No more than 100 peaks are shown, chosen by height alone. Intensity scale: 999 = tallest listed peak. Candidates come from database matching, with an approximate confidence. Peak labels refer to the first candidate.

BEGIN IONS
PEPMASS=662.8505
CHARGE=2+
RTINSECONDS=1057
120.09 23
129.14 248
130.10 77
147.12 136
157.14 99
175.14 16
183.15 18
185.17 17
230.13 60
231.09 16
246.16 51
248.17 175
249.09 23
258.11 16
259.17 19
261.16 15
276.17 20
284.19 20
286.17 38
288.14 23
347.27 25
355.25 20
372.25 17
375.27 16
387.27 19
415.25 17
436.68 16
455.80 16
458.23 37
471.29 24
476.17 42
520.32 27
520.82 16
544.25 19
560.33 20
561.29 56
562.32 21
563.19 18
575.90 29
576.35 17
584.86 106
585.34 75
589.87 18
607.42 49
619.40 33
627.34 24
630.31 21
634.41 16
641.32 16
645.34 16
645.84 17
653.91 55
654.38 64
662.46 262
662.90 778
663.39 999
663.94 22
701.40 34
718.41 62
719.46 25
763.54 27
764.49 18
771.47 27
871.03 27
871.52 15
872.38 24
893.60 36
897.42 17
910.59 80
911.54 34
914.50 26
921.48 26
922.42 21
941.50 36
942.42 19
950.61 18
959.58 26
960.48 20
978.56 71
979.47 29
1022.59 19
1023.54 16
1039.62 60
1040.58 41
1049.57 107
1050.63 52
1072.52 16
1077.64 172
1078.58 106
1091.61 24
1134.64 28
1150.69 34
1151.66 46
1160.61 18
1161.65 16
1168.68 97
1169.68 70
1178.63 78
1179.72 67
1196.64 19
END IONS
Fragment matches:
147.12 y1 +K
248.17 y2 +T
347.27 y3 +V
607.42 y5 +PY
763.54 y6 +R
910.59 y7 +F
455.80 y7++
1039.62 y8 +E
520.32 y8++
1168.68 y9 +E
584.86 y9++
634.41 y10++ +V
157.14 b2 +GV
286.17 b3 +E
415.25 b4 +E
718.41 b6 +FR
978.56 b8 +PY
1077.64 b9 +V
1178.63 b10 +T
1022.59 y8-NH3
1151.66 y9-NH3
544.25 b5-H2O
701.40 b6-NH3
1160.61 b10-H2O
129.14 a2
258.11 a3
387.27 a4
950.61 a8
653.91 prec-H2O++
120.09 imm F
719.46 b6 isotope
911.54 y7 isotope
979.47 b8 isotope
1040.58 y8 isotope
1078.58 b9 isotope
1169.68 y9 isotope
1179.72 b10 isotope
Leading candidate: GVEEFRPYVTK
Match confidence: 0.99
Lower-ranked matches: n/a
Molecular formula: C61H93N15O18 | Calculated mass: 1323.6823 Da | Mass error: +3.1 ppm | Explained intensity: 38% | Protein: Large ribosomal subunit protein uL14 (rpl14, A9A5I5) | Residues: 8-18 | Species: Nitrosopumilus maritimus | Observed mass: 1323.686 Da

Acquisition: The sample was prepared from Nitrosopumilus maritimus SCM1. Conditions of this sample: strain: SCM1; material: whole cells; medium: trace metal clean medium with 1 mM ammonia. Enzyme used for proteolysis: trypsin. Instrument for these spectra: Orbitrap Fusion. Expect fragment mass errors of up to 0.5 m/z.